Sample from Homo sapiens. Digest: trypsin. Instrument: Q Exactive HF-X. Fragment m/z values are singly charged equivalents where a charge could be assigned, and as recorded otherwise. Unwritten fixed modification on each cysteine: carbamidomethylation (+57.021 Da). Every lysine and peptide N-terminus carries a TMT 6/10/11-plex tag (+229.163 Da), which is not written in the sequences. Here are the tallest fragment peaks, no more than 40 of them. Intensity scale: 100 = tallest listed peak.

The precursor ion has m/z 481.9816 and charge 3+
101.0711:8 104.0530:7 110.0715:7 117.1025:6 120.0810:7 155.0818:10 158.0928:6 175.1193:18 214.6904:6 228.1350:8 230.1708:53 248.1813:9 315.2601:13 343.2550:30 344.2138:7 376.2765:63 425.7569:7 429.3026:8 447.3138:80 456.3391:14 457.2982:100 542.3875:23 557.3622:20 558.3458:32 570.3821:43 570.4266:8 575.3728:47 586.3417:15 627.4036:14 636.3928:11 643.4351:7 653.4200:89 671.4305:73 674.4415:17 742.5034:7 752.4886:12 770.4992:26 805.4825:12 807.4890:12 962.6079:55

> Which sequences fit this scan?
#1 LNITVVQAK [very strong]

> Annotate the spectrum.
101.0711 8 Imm-Q
104.0530 7 none
110.0715 7 none
117.1025 6 none
120.0810 7 none
155.0818 10 none
158.0928 6 none
175.1193 18 none
214.6904 6 none
228.1350 8 int. NI
230.1708 53 whole tag
248.1813 9 none
315.2601 13 a1
343.2550 30 b1
344.2138 7 none
376.2765 63 y1
425.7569 7 none
429.3026 8 a2
447.3138 80 y2
456.3391 14 none
457.2982 100 b2
542.3875 23 a3
557.3622 20 y3-H2O
558.3458 32 y3-NH3
570.3821 43 b3
570.4266 8 none
575.3728 47 y3
586.3417 15 none
627.4036 14 none
636.3928 11 none
643.4351 7 a4
653.4200 89 b4-H2O
671.4305 73 b4
674.4415 17 y4
742.5034 7 a5
752.4886 12 b5-H2O
770.4992 26 b5
805.4825 12 none
807.4890 12 none
962.6079 55 none

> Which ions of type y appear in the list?
y1, y2, y3 and y4.

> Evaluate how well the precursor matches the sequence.
The calculated value is m/z 481.9815, and the resulting error is +0.2 ppm.

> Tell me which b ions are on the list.
b1, b2, b3, b4 and b5.